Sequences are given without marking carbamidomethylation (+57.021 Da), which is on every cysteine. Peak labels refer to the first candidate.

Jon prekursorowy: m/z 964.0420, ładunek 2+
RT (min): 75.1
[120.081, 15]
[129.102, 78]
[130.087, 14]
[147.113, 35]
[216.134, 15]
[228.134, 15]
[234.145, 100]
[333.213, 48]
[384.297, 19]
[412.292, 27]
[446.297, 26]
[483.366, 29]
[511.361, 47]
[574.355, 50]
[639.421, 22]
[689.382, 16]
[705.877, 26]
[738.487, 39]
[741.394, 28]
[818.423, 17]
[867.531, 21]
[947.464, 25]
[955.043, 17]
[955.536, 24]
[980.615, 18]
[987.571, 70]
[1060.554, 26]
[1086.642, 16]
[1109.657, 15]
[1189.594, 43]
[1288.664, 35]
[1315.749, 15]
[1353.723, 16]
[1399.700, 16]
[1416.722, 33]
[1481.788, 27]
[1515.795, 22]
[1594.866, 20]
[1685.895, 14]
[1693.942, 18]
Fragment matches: 129.10 y1-H2O; 130.09 y1-NH3; 147.11 y1; 216.13 y2-H2O; 228.13 int. VQ; 234.15 y2; 333.21 y3; 384.30 a4; 412.29 b4; 446.30 y4; 483.37 a5; 511.36 b5; 574.36 y6; 639.42 b6; 689.38 y7; 705.88 b13^2; 738.49 b7; 741.39 b14^2; 818.42 y8; 867.53 b8; 947.46 y9; 955.04 p-H2O^2; 955.54 p-NH3^2; 980.62 b9; 1060.55 y10; 1109.66 b10; 1189.59 y11; 1288.66 y12; 1353.72 b12; 1399.70 y13-NH3; 1416.72 y13; 1481.79 b14; 1515.80 y14; 1594.87 b15; 1685.90 y16; 1693.94 b16
Sequence: KLGLVQVELEEDGALVSK - 99%
Monoisotopic mass: 1926.0674 Da
Mass error: +1.1 ppm
From protein: Protein adenylyltransferase SelO, mitochondrial (SELENOO, Q9BVL4)
Protein positions: 425-442
Taxon: Homo sapiens

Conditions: Species: Homo sapiens. Sample conditions: material: bladder tissue; method: LC-MS/MS, Q Exactive HF. The proteins had been digested by trypsin. Fragmentation type: HCD.